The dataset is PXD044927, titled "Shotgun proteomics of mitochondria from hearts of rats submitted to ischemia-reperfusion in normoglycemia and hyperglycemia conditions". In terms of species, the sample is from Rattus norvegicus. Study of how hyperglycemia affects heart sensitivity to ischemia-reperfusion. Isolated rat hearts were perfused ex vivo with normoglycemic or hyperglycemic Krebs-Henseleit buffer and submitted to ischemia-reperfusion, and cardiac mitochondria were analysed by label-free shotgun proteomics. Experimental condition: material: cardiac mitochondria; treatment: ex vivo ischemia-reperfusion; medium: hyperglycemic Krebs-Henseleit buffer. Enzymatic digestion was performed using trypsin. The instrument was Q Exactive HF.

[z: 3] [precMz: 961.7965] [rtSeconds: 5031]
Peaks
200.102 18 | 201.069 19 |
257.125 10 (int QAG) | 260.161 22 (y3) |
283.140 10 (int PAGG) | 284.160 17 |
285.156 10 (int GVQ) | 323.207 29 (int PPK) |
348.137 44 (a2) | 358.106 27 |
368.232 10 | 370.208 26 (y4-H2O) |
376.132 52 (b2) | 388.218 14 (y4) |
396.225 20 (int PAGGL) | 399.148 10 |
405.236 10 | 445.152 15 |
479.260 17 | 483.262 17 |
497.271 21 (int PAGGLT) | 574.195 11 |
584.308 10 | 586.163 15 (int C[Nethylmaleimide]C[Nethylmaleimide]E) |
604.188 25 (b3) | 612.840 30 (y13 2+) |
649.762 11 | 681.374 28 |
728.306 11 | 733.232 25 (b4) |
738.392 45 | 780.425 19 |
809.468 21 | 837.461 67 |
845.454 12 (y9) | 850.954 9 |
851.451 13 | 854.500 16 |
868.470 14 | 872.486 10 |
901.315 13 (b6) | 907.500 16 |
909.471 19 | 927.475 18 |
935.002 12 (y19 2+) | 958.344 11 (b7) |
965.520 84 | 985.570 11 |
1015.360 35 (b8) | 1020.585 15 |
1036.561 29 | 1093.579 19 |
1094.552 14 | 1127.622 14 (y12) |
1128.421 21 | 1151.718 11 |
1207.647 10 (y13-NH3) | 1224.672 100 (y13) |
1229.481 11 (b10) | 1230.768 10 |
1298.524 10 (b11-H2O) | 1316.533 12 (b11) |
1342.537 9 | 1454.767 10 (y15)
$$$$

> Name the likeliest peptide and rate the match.
FC[Nethylmaleimide]C[Nethylmaleimide]EPAGGLTSLTEPPKGPGFGVQAGL
Chance of being right: 99%

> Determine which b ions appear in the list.
b2, b3, b4, b6, b7, b8, b10 and b11.

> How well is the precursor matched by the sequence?
The calculated value is m/z 961.7946, and the resulting error is +2.0 ppm.

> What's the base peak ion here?
The m/z 1224.672 peak is y13, meaning the last 13 residues (PPKGPGFGVQAGL), charge 1+.